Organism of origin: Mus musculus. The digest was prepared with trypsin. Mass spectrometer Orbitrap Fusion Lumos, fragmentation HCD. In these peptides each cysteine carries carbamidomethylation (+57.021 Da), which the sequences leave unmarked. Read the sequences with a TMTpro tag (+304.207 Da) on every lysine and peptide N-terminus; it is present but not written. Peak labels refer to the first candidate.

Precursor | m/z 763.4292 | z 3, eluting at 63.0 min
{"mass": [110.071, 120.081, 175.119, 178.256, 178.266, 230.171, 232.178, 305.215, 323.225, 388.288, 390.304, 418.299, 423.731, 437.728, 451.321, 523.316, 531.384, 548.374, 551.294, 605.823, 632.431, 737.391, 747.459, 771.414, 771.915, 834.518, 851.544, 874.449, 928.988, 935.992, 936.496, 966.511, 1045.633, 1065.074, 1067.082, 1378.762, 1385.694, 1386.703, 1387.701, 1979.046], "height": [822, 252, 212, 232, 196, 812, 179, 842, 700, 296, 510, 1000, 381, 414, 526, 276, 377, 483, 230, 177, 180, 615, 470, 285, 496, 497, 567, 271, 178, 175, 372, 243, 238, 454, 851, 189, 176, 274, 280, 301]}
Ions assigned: {"418.299": "b1", "305.215": "intact tag", "110.071": "imm H", "851.544": "y4", "451.321": "y1", "390.304": "a1", "834.518": "y4-NH3", "771.915": "y10++ M+1", "747.459": "b4", "531.384": "b2", "936.496": "y13++ M+1", "771.414": "y10++", "523.316": "y6++", "120.081": "imm F", "1045.633": "y6", "1378.762": "y9", "632.431": "b3", "935.992": "y13++"}
Proposed sequence: ILTDYGFEGHPFRK [firm, 99%]
Modifications: only the fixed ones | Formula: C95[13C]14H164N22[15N]4O27 | Calculated monoisotopic mass: 2287.2610 Da | Bonds covered: 8 of 13 | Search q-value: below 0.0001 | Protein: NADH dehydrogenase [ubiquinone] iron-sulfur protein 3, mitochondrial (Ndufs3, Q9DCT2) | Protein's organism: Mus musculus | Observed mass: 2287.266 Da